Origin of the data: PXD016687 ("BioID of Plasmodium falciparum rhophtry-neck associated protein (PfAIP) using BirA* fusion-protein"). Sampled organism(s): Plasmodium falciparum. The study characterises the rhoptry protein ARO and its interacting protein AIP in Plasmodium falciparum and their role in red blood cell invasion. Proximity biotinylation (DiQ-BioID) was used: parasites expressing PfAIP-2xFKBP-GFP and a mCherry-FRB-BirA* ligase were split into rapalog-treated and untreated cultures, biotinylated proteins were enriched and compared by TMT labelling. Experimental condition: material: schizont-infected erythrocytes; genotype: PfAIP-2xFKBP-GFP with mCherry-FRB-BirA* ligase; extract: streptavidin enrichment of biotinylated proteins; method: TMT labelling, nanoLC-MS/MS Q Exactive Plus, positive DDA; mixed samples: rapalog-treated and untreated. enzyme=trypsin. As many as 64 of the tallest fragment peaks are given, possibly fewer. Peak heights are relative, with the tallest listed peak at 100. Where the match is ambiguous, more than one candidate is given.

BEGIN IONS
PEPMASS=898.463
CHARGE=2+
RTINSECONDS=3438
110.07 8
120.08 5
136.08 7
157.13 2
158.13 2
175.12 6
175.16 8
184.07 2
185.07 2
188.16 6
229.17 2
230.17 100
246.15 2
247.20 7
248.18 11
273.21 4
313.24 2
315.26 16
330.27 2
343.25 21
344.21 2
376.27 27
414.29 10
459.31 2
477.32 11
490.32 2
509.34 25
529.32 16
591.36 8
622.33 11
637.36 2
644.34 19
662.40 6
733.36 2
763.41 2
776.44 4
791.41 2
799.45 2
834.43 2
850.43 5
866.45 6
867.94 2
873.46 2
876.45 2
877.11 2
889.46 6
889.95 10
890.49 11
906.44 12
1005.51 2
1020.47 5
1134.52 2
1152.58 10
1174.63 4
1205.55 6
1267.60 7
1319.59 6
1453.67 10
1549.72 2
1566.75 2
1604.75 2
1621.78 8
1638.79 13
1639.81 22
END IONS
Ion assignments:
ion	m/z
y1 +K(+229.16)	376.27
y2 +T	477.32
y3 +N	591.36
y4 +A	662.40
y5 +N	776.44
y6 +N	890.49
y7 +D	1005.51
y8 +F	1152.58
y9 +N(+0.98)	1267.60
y11 +AD	1453.67
b1 +(+229.16)-I	343.25
b2 +A	414.29
b3 +D	529.32
b4 +N(+0.98)	644.34
b5 +F	791.41
b6 +D	906.44
b7 +N	1020.47
b8 +N	1134.52
b9 +A	1205.55
b10 +N	1319.59
y2-H2O	459.31
y6-NH3	873.46
a1	315.26
a5	763.41
parent-H2O++	889.46
parent-NH3++	889.95
immonium F	120.08
intact tag	230.17
Matches:
* (+229.16)-IADN(+0.98)FDNNANTK(+229.16) (near certain)
PTMs: a TMT 6/10/11-plex tag on the N-terminus, deamidation on N4 and a TMT 6/10/11-plex tag on K12
Cleavages seen: 11 of 11
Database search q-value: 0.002
Precursor neutral mass: 1794.911 Da